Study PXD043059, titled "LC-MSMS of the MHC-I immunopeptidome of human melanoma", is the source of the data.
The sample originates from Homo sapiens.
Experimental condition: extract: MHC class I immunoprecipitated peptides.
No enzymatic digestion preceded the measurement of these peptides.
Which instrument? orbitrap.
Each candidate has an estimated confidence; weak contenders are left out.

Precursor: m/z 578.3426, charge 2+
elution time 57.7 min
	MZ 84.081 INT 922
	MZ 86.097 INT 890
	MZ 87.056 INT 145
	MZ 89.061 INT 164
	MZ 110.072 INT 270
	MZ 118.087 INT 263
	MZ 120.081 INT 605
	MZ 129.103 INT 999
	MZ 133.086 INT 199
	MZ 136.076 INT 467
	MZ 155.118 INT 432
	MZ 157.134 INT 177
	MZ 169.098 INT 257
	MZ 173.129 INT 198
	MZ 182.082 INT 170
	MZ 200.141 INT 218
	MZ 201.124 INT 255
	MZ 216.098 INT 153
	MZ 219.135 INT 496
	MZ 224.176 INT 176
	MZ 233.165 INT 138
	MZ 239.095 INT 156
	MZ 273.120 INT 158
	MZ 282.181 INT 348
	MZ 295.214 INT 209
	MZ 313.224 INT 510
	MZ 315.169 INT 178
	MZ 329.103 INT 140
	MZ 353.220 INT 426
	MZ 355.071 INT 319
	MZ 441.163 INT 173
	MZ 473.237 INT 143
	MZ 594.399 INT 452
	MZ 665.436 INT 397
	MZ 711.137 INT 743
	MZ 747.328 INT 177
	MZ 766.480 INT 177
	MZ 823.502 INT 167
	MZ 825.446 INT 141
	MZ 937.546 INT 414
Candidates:
1) KLAPALATGNTV, 0.99
Modifications: none; Calculated monoisotopic mass: 1154.6659 Da; Precursor mass error: +4.1 ppm; Intensity explained: 53%; Cleavages seen: 7 of 11; Protein match: Aldehyde dehydrogenase X, mitochondrial (ALDH1B1, P30837); Residues: 195-206; Species: Homo sapiens; Precursor neutral mass: 1154.671 Da; Order taken from the database: K1-A3, P4-L6
Peak identities:
84.081	imm K-NH3
86.097	imm L/I
87.056	imm N
118.087	y1
201.124	y2-H2O
219.135	y2
224.176	b2-H2O
273.120	internal TGN
282.181	internal LAP
295.214	b3-H2O
313.224	b3
315.169	y3-H2O
353.220	internal LAPA
473.237	y5-H2O
594.399	b6
665.436	b7
766.480	b8
823.502	b9
825.446	y9-H2O
937.546	b10